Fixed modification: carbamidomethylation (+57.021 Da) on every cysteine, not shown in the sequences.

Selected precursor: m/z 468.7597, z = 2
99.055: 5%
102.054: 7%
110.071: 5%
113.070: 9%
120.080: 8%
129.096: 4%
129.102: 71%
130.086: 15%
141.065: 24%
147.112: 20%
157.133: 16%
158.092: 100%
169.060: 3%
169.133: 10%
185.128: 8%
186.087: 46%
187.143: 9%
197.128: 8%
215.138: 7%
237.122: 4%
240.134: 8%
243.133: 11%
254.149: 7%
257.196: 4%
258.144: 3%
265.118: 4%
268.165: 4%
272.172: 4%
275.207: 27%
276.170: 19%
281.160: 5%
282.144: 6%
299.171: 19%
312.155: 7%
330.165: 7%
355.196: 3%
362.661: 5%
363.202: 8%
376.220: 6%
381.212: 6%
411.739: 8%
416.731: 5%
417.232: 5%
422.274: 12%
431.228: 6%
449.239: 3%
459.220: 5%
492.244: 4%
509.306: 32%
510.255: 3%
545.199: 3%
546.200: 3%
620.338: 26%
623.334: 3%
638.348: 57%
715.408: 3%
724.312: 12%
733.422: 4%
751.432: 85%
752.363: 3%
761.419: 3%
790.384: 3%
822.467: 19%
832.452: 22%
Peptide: NALESFKK
Estimated confidence: near certain, 99%
PTMs: none
Calculated mass: 935.5076 Da
Precursor mass error: -3.0 ppm
Share of listed intensity explained: 76%
Protein: Signal peptide peptidase A, SppA, 67K type (Fjoh_1718, A5FJ70)
Protein positions: 115-122
Organism: Flavobacterium johnsoniae
Stretches of unproven order: none
Fragment assignments:
ion	m/z
y1	147.11
y2	275.21
y3	422.27
y4	509.31
y5	638.35
y6	751.43
y6^2	376.22
y7	822.47
y7^2	411.74
b2	186.09
b3	299.17
y1-H2O	129.10
y1-NH3	130.09
y2-H2O	257.20
y5-H2O	620.34
y6-H2O	733.42
b2-NH3	169.06
b3-H2O	281.16
b3-NH3	282.14
a2	158.09
int AL-CO	157.13
int AL	185.13
int LE-CO	215.14
int LE	243.13
int FK	276.17
int LES-H2O	312.16
int LES	330.17
int SFK	363.20
int ESFK	492.24
immonium E	102.05
immonium F	120.08

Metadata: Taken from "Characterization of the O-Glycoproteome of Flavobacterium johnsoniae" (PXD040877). The biological material was derived from Flavobacterium johnsoniae UW101. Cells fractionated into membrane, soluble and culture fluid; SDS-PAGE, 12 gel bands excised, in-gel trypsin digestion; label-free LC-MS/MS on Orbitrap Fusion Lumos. Enzyme used for proteolysis: trypsin. MS/MS acquired on Orbitrap Fusion Lumos.